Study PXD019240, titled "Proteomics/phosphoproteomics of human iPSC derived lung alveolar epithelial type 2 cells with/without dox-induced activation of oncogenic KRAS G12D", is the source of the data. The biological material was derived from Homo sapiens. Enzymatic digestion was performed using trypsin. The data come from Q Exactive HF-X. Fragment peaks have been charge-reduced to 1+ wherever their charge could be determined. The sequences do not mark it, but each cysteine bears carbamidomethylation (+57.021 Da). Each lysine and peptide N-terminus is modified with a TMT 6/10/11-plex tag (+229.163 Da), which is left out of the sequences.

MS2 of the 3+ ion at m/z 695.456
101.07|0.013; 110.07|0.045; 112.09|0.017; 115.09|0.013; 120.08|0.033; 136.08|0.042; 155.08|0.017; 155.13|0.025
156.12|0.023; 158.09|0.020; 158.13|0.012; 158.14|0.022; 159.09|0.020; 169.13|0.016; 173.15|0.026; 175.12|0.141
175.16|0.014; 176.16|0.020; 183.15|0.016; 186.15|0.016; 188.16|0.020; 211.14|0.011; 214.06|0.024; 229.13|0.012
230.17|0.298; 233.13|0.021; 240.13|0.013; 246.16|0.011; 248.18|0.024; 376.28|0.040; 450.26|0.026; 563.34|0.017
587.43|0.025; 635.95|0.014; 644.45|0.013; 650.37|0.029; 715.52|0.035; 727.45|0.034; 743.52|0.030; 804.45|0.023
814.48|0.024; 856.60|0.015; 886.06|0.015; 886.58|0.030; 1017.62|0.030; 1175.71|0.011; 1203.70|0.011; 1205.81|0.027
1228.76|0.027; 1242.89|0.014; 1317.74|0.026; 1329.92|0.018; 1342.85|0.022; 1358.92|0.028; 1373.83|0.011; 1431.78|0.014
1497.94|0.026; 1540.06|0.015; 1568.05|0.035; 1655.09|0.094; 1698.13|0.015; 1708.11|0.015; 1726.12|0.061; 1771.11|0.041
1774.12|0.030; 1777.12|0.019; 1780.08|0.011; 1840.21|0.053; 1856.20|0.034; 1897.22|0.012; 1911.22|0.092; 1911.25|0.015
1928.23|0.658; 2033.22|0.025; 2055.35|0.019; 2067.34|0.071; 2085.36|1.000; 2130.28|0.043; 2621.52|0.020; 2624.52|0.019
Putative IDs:
1) KGVLGKSPLSALAR | almost certain, 99%
Modifications: only the fixed ones
Formula: C86[13C]12H173N22[15N]3O23
Bonds covered: 11 of 13
Protein's organism: Homo sapiens
Stretches of unproven order: G5-K6, P8-L9
Labelled peaks:
- y1, 175.12
- y2, 246.16
- y7, 727.45
- y8, 814.48
- y10, 1228.76
- y13, 1497.94
- b1, 587.43
- b2, 644.45
- b3, 743.52
- b4, 856.60
- b6^2, 635.95
- b9, 1568.05
- b10, 1655.09
- b11, 1726.12
- y1-NH3, 158.09
- y2-NH3, 229.13
- b11-H2O, 1708.11
- a3, 715.52
- a9, 1540.06
- a11, 1698.13
- immonium R-NH3, 112.09
- whole tag, 230.17